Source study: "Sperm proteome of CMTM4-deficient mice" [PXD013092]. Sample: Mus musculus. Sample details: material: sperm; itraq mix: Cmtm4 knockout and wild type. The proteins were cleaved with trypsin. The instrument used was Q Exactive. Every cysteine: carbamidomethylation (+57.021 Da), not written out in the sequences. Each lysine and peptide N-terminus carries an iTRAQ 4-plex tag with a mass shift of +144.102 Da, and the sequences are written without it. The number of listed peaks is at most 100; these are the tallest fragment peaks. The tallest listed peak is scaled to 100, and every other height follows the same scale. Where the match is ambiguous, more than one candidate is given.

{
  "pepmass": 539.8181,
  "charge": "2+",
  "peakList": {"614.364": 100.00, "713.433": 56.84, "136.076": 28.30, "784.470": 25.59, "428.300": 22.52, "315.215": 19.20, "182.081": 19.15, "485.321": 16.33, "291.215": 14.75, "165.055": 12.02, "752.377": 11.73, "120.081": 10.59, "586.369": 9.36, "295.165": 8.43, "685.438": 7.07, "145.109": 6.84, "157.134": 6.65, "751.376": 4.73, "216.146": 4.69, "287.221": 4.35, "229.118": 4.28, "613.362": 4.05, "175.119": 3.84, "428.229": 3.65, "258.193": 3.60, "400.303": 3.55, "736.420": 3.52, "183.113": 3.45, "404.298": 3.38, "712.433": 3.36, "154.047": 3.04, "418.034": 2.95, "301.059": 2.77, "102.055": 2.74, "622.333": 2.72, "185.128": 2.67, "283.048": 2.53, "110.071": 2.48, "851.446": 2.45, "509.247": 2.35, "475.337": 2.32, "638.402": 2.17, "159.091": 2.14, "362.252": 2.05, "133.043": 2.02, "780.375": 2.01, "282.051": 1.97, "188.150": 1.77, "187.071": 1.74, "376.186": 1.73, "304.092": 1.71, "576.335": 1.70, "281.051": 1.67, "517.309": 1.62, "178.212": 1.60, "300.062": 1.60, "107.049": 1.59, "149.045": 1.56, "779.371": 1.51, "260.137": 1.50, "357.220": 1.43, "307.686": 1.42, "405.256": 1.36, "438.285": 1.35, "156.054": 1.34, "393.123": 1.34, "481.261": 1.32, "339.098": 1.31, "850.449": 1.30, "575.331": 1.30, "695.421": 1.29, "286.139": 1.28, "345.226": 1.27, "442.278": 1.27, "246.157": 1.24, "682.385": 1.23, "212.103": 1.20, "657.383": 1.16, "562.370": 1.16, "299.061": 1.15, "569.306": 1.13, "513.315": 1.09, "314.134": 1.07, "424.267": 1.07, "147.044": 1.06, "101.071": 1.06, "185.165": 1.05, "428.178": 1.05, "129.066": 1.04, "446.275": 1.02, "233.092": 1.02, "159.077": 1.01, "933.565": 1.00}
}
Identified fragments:
y1+: 182.081
y2+: 295.165
b1+: 216.146
b2+: 315.215
b3+: 428.300
b4+: 485.321
b5+: 614.364
b6+: 713.433
b7+: 784.470
b6-H2O+: 695.421
a1+: 188.150
a2+: 287.221
a3+: 400.303
a5+: 586.369
a6+: 685.438
int. AL-CO: 157.134
int. GE-CO: 159.077
int. AL: 185.128
int. GE: 187.071
int. EV: 229.118
int. GEV: 286.139
imm E: 102.055
imm Y: 136.076
cleaved tag: 145.109
Sequence: AVLGEVALY (firm, 99%)
Mods: only the fixed ones
Chemical formula: C48[13C]3H83N10[15N]O14
Calculated mass: 1077.6192 Da
Mass error: +2.3 ppm
Matched intensity: 67%
Cleavages seen: 8 of 8
Protein: Valine--tRNA ligase (Vars1, Q9Z1Q9)
Location: 202-210
Taxon: Mus musculus
Neutral mass: 1077.622 Da
Cleavage: one end was not made by the enzyme